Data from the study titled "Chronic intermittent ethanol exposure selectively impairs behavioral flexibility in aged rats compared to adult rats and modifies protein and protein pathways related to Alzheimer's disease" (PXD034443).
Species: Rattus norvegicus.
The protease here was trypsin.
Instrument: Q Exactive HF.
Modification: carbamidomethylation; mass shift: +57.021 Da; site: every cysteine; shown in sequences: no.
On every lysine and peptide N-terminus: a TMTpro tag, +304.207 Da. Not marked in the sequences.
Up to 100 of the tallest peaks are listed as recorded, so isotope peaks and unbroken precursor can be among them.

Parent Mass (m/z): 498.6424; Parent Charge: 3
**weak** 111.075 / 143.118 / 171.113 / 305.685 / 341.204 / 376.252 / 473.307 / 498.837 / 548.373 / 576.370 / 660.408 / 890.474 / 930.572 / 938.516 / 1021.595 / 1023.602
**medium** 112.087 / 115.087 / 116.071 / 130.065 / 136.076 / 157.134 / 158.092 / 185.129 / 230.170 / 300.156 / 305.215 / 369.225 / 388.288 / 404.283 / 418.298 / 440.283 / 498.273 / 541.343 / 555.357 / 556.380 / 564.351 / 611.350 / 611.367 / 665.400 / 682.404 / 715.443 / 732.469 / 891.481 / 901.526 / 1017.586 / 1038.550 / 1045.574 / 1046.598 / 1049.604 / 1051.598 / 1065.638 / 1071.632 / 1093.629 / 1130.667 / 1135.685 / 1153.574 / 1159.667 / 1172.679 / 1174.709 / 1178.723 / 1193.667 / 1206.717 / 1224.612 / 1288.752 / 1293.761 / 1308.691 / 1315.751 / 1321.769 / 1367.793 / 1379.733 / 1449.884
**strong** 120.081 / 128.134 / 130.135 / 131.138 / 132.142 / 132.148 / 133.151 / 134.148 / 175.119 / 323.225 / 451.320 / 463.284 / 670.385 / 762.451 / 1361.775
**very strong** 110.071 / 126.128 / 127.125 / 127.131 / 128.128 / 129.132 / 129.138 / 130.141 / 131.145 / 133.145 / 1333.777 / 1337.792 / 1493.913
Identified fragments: 175.119: y1 +R | 564.351: y4 +YIL | 665.400: y5 +T | 762.451: y6 +P | 463.284: b2 +TG | 576.370: b3 +I | 732.469: b4 +R | 930.572: b6 +PT | 1093.629: b7 +Y | 1206.717: b8 +I | 660.408: b9^2+ +L | 158.092: y1-17 | 901.526: y7-17 | 1071.632: y9-17 | 715.443: b4-17 | 548.373: a3 | 1065.638: a7 | 1178.723: a8 | 1493.913: parent | 112.087: imm(R-17) | 136.076: imm(Y) | 305.215: intact tag | 126.128: reporter | 127.125: reporter | 127.131: reporter | 128.128: reporter | 128.134: reporter | 129.132: reporter | 129.138: reporter | 130.135: reporter | 130.141: reporter | 131.138: reporter | 131.145: reporter | 132.142: reporter | 132.148: reporter | 133.145: reporter | 133.151: reporter | 134.148: reporter
Top hit: TGIRPTYILR
ID confidence: high
Modified residues: only the fixed ones; Cleavages seen: 8 of 9; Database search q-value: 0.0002; Protein: LAS1-like, ribosome biogenesis factor (Las1l, A0A096MJM8); Location: 396-405; Neutral mass: 1492.905 Da; Order not shown by the fragments: T1-G2